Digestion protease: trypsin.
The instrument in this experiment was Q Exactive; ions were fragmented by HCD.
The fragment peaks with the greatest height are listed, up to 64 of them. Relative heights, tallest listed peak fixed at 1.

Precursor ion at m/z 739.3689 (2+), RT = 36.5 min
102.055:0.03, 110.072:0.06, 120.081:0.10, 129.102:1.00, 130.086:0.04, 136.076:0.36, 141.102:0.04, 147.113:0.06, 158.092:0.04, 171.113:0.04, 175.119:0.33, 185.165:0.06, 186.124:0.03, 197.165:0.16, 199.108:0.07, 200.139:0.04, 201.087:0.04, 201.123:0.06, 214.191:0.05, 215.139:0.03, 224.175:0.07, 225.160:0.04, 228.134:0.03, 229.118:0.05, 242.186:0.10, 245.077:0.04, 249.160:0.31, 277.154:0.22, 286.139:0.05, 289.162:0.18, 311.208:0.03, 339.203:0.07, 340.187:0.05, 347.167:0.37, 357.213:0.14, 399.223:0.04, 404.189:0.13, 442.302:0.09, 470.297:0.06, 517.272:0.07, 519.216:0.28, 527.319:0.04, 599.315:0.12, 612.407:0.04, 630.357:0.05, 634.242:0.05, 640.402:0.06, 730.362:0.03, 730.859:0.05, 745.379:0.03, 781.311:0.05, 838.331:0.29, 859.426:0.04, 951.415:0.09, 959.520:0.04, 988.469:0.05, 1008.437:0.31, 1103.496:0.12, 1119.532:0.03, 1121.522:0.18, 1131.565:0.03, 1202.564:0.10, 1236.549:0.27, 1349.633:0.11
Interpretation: KLDLGLGFDGDGDR
Conf.: 0.50
Other contenders: KLDLGIGFDGDGDR - 0.50
Peak labels for the leading candidate: 120.081 [imm(F)], 158.092 [y1-NH3], 171.113 [internal LG], 175.119 [y1], 201.123 [internal LD-CO], 214.191 [a2], 224.175 [b2-H2O], 225.160 [b2-NH3], 228.134 [internal GLG], 229.118 [internal LD], 242.186 [b2], 286.139 [internal DLG], 339.203 [b3-H2O], 340.187 [b3-NH3], 347.167 [y3], 357.213 [b3], 399.223 [internal LDLG], 442.302 [a4], 470.297 [b4], 519.216 [y5], 527.319 [b5], 612.407 [a6], 634.242 [y6], 640.402 [b6], 730.362 [precursor-H2O++], 730.859 [precursor-NH3++], 781.311 [y7], 838.331 [y8], 951.415 [y9], 959.520 [b9], 1008.437 [y10], 1121.522 [y11], 1131.565 [b11], 1236.549 [y12], 1349.633 [y13]